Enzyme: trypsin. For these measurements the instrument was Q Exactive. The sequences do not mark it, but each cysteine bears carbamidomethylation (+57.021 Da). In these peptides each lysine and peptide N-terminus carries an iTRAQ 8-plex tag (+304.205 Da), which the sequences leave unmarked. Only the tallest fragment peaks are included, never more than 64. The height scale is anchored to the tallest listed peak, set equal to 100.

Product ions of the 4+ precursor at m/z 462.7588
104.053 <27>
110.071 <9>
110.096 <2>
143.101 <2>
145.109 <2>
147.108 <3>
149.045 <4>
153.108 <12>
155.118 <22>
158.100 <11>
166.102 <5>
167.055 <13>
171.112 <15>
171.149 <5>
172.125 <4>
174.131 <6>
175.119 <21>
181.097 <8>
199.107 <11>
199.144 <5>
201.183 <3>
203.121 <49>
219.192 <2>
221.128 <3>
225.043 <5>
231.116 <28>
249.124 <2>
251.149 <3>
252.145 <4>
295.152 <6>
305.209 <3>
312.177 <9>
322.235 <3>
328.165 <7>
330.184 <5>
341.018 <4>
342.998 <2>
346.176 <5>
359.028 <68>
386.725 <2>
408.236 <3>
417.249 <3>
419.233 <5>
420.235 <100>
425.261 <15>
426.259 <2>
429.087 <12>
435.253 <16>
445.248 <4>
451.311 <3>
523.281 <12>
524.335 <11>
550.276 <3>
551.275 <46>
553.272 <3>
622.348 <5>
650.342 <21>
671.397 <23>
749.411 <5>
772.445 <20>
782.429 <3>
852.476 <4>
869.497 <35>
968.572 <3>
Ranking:
1) DMVVMVPTFVLHR: confident, 99%
Mods: only the fixed ones
Molecular formula: C77[13C]7H138N21[15N]O20S2
Precursor error: -2.3 ppm
Explained intensity: 71%
Bond coverage: 12 of 12
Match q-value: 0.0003
Order not fixed by the main ion series: none
Interpreted peaks: 104.053: imm(M); 110.071: imm(H); 171.112: internal PT-CO; 171.149: internal VV-CO; 175.119: y1; 181.097: internal PT-H2O; 199.107: internal PT; 199.144: internal VV; 203.121: internal MV-CO; 221.128: internal TF-CO; 231.116: internal MV; 249.124: internal TF; 251.149: internal LH; 295.152: y2-NH3; 305.209: cleaved tag; 312.177: y2; 328.165: internal MVP; 330.184: internal MVV; 346.176: internal PTF; 386.725: y6 2+; 408.236: y3-NH3; 420.235: b1; 425.261: y3; 435.253: y7 2+; 523.281: a2; 524.335: y4; 551.275: b2; 622.348: a3; 650.342: b3; 671.397: y5; 749.411: b4; 772.445: y6; 852.476: y7-NH3; 869.497: y7; 968.572: y8